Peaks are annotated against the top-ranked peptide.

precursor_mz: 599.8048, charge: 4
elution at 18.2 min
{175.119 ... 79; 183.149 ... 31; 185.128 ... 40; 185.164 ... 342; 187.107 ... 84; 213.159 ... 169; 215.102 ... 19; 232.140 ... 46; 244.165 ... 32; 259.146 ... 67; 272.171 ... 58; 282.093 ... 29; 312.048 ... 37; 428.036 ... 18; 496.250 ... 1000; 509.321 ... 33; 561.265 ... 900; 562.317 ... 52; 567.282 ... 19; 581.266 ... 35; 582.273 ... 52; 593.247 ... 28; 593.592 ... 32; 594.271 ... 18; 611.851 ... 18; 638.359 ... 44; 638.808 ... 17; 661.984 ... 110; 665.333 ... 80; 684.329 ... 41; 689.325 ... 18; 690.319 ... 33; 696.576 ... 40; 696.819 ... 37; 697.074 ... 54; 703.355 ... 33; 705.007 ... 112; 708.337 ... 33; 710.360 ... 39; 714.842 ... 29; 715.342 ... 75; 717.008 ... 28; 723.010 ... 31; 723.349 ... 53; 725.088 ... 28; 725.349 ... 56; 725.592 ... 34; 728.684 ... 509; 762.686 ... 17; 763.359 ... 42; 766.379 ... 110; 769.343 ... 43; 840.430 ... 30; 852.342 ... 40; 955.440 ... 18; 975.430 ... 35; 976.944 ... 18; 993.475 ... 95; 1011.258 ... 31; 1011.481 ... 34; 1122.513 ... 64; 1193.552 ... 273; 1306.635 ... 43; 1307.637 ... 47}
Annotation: y1 175.119; y2 232.140; y4^2 259.146; y8^2 496.250; y10^2 582.273; y17^3 661.984; y18^3 705.007; y19^3 728.684; y20^3 766.379; b2 213.159; b13^2 703.355; a2 185.164; int(LA) 185.128; int(VD-CO) 187.107; int(VD) 215.102
Possible peptides:
- VLAEGVELRHEGDPYVDREGR - 90%
Mods: none
Explained intensity: 49%
Backbone bonds with an ion: 9 of 20
Measured neutral mass: 2395.190 Da

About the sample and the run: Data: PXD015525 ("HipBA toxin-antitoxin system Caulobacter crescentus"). The sample was prepared from Caulobacter vibrioides NA1000. Experimental condition: strain: NA1000; material: cells; genotype: wild type; time: exponential phase; medium: PYE; extract: SCX fraction, IMAC phosphopeptide enrichment. Proteins were subjected to digestion with trypsin. Spectra were recorded on Q Exactive using HCD fragmentation.